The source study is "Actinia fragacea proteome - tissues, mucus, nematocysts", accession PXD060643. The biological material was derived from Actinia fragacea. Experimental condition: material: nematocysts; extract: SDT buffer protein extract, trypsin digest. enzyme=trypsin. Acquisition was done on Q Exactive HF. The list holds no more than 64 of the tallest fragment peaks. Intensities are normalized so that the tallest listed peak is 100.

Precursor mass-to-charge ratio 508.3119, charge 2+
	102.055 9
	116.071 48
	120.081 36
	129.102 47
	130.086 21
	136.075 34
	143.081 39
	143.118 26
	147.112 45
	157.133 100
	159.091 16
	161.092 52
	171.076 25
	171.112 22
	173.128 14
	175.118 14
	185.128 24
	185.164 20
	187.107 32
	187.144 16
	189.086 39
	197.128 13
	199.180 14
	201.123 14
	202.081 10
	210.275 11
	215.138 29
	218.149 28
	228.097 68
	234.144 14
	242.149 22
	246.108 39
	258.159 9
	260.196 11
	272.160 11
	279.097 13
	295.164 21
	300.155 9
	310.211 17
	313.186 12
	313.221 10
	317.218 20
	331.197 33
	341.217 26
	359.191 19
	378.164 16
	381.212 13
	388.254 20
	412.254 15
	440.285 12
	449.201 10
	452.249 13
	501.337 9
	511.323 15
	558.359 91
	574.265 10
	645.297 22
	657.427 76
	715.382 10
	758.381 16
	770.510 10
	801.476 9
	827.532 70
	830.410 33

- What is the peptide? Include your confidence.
  STGLVGLAVAK
Confidence in the match: secure, 99%
Runners-up: -

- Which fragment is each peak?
  129.10 y1-H2O | 130.09 y1-NH3 | 147.11 y1 | 161.09 a2 | 171.08 b2-H2O | 189.09 b2 | 201.12 y2-NH3 | 218.15 y2 | 228.10 b3-H2O | 242.15 int GLA | 246.11 b3 | 272.16 int TGL | 317.22 y3 | 331.20 a4 | 341.22 int VGLA | 359.19 b4 | 388.25 y4 | 501.34 y5 | 558.36 y6 | 657.43 y7 | 770.51 y8 | 827.53 y9